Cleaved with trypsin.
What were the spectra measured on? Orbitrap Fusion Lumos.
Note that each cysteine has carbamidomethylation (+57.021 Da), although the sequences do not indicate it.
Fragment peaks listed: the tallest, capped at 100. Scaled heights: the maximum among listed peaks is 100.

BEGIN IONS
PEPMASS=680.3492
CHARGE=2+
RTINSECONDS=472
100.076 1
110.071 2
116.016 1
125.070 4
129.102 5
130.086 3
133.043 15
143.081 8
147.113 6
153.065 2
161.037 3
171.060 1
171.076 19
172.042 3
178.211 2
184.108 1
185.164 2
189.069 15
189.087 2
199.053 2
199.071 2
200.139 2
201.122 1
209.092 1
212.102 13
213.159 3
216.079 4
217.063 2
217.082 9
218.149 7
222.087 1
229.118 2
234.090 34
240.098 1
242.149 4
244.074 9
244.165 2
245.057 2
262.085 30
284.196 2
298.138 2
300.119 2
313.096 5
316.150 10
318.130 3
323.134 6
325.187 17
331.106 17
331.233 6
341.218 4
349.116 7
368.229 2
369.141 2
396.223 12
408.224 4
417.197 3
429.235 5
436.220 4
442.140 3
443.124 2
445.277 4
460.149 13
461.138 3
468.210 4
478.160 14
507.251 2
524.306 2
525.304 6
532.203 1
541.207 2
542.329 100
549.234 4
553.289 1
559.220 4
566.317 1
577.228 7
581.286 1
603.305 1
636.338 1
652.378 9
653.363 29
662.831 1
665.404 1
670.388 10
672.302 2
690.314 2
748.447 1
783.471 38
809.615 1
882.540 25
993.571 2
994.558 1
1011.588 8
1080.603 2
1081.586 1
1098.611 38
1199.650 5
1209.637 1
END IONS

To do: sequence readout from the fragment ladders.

Precursor neutral mass is 1358.684 Da (m/z 680.3492, charge state 2+).

Start at 19.018 (water plus a proton) and follow the y series from the C-terminus:
y1 147.113: +128.095 = K
y2 218.149: +71.036 = A
y3 331.233: +113.084 = L/I
y4 445.277: +114.044 = N
y5 542.329: +97.052 = P
y6 670.388: +128.059 = Q
y7 783.471: +113.083 = L/I
y8 882.540: +99.069 = V
y9 1011.588: +129.048 = E
y10 1098.611: +87.023 = S
Step from the final y ion to the whole peptide (MH+): 261.08 = tentatively C(+57.02) + T, or M(+15.99) + N, order unknown

b fragments, read from the N-terminus, starting with one proton (1.007):
b2 262.085: +261.078 = tentatively C(+57.02) + T, or M(+15.99) + N, order unknown
b3 349.116: +87.031 = S
b4 478.160: +129.044 = E
b5 577.228: +99.068 = V
b6 690.314: +113.086 = L/I

Partial sequence: [261.078]SEVLQPNLAK. L = Leu or Ile.

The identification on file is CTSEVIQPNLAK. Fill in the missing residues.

261.078 Da is C[+57.0215]T, whose residues add up to 261.078.
Total: 1358.686 Da calculated, 1358.684 Da from the precursor.

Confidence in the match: very strong, 99%
Matched peaks:
- 129.102: y1-H2O
- 130.086: y1-NH3
- 133.043: a1
- 147.113: y1
- 171.076: TS-H2O internal
- 184.108: PN-CO internal
- 185.164: VI-CO internal
- 189.087: TS internal
- 199.071: SE-H2O internal
- 200.139: y2-H2O
- 201.122: y2-NH3
- 212.102: PN internal
- 213.159: VI internal
- 217.082: SE internal
- 218.149: y2
- 229.118: EV internal
- 234.090: a2
- 242.149: IQ internal
- 244.074: b2-H2O
- 262.085: b2
- 298.138: SEV-H2O internal
- 300.119: TSE-H2O internal
- 316.150: SEV internal
- 318.130: TSE internal
- 325.187: PNL internal
- 331.106: b3-H2O
- 331.233: y3
- 341.218: VIQ internal
- 349.116: b3
- 396.223: PNLA internal
- 417.197: TSEV internal
- 429.235: SEVI internal
- 445.277: y4
- 460.149: b4-H2O
- 478.160: b4
- 525.304: y5-NH3
- 542.329: y5
- 549.234: a5
- 559.220: b5-H2O
- 577.228: b5
- 653.363: y6-NH3
- 670.388: y6
- 672.302: b6-H2O
- 690.314: b6
- 783.471: y7
- 882.540: y8
- 993.571: y9-H2O
- 994.558: y9-NH3
- 1011.588: y9
- 1080.603: y10-H2O
- 1081.586: y10-NH3
- 1098.611: y10